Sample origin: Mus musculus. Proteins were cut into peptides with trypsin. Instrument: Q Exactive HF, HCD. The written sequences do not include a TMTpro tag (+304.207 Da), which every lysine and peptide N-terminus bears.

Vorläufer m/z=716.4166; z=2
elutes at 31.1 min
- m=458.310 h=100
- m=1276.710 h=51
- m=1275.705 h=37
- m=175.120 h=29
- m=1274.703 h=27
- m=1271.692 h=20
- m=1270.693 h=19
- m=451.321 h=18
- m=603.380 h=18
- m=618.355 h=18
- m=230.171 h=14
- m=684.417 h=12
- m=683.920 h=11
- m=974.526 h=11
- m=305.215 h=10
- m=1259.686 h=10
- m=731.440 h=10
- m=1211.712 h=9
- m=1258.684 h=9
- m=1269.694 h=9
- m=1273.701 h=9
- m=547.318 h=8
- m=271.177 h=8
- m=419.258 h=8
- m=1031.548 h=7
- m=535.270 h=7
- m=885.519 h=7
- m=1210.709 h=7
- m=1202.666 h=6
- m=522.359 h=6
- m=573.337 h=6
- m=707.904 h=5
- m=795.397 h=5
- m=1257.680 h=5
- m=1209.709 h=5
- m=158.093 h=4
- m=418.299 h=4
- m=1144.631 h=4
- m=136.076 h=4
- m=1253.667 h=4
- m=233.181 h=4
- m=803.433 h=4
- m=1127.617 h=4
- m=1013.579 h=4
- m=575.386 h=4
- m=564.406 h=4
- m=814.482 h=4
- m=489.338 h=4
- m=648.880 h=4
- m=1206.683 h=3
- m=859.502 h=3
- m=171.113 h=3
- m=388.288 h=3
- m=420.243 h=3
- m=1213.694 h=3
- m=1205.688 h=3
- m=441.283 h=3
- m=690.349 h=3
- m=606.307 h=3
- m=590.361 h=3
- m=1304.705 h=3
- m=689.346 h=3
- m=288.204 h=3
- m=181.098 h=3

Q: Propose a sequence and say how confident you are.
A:
1) NQALQDGLLR (99%)

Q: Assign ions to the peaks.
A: y1+ 175.120 | y2+ 288.204 | y4+ 458.310 | y5+ 573.337 | y7+ 814.482 | y8+ 885.519 | y9+ 1013.579 | b1+ 419.258 | b2+ 547.318 | b3+ 618.355 | b4+ 731.440 | b5+ 859.502 | b6+ 974.526 | b7+ 1031.548 | b8+ 1144.631 | y1-NH3+ 158.093 | y2-NH3+ 271.177 | y4-NH3+ 441.283 | a3+ 590.361 | precursor-NH3++ 707.904 | intact tag 305.215

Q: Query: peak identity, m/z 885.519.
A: m/z 885.519 is labelled y8+, which refers to the last 8 residues (ALQDGLLR), charge 1+.

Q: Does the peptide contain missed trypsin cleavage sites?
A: There are none.

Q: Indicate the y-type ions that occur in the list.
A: y1, y2, y4, y5, y7, y8 and y9.